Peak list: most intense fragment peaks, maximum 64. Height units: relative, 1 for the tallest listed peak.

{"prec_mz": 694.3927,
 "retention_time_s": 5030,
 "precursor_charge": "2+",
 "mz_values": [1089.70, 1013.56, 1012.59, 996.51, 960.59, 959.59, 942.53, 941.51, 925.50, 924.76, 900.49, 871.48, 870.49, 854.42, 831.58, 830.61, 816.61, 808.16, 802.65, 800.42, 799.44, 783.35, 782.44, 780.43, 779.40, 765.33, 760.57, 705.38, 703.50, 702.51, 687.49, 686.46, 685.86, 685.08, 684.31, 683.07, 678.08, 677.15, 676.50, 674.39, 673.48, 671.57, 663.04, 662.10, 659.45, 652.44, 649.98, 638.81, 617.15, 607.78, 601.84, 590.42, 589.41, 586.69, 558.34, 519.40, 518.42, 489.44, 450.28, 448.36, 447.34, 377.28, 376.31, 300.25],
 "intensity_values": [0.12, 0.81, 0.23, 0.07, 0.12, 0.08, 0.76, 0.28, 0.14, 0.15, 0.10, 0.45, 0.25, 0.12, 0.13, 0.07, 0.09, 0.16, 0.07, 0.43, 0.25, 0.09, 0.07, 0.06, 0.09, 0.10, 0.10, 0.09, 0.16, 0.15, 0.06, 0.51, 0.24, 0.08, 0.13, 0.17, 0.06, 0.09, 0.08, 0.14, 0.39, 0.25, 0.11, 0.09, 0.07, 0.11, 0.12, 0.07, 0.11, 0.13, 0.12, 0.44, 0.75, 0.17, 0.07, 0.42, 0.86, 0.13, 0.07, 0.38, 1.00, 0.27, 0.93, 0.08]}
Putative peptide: LWEEQLAAAK[+229.1629]
P(correct): 99%
Close rivals: none found
Precursor mass error: -0.1 ppm
Matched intensity: 39%
Protein match: Glucosidase 2 subunit beta (PRKCSH, P14314)
Location: 197-206
Protein's organism: Homo sapiens
Observed mass: 1386.771 Da
Stretches of unproven order: L1-W2
Fragment assignments: 447.34 [y2], 376.31 [y1], 518.42 [y3], 589.41 [y4], 448.36 [y2 M+1], 941.51 [b8], 377.28 [y1 M+1], 870.49 [b7], 799.44 [b6], 1012.59 [b9], 702.51 [y5], 300.25 [b2], 959.59 [y7], 558.34 [b4], 830.61 [y6], 782.44 [b6-NH3]

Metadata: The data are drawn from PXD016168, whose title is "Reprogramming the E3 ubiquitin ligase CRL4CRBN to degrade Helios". Organism of origin: Homo sapiens. Recorded for this sample: run type: fraction series; strain: Jurkat; material: cells; health: T-cell acute lymphoblastic leukemia cell line; time: 4 hours; tmt channels: vehicle (DMSO) x3, ALV1 1 µM, ALV2 1 µM; fraction: 23. Proteins were digested with trypsin. Mass spectrometer: Orbitrap Fusion Lumos. Fragmentation method: CID. Fragments were measured at unit resolution, so match them within 0.5 m/z.